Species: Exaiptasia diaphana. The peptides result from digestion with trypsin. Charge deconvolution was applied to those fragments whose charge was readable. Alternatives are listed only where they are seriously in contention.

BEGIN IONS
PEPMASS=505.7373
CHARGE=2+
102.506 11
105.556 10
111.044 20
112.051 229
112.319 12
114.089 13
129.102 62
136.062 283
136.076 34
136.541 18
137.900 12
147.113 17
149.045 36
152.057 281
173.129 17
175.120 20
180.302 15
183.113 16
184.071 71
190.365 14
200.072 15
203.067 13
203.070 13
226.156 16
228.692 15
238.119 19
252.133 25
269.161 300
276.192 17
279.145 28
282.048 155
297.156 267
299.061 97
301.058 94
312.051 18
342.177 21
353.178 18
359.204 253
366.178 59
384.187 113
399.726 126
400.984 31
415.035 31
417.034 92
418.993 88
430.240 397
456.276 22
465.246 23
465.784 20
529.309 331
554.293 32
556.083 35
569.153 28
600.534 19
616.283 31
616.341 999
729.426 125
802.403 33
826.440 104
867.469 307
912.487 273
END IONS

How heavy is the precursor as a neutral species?
The expression (m/z − 1.00728) × 2 evaluates to 1009.460 Da.

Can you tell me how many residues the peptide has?
9 residues in total.

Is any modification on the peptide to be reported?
Yes, report phosphorylation on S2.

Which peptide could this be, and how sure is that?
#1 NS(ph)LSVAPSR (prob. 99%)

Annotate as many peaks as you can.
175.120 [y1], 184.071 [b2-H3PO4], 282.048 [b2], 297.156 [b3-H3PO4], 342.177 [y3-NH3], 359.204 [y3], 384.187 [b4-H3PO4], 399.726 [y8-H3PO4++], 430.240 [y4], 529.309 [y5], 554.293 [b6-H3PO4], 616.341 [y6], 729.426 [y7]

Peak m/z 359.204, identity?
The identity of the m/z 359.204 peak is y3: the last 3 residues (PSR), charge 1+.

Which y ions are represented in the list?
y1, y3, y4, y5, y6 and y7.

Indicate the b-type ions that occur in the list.
b2.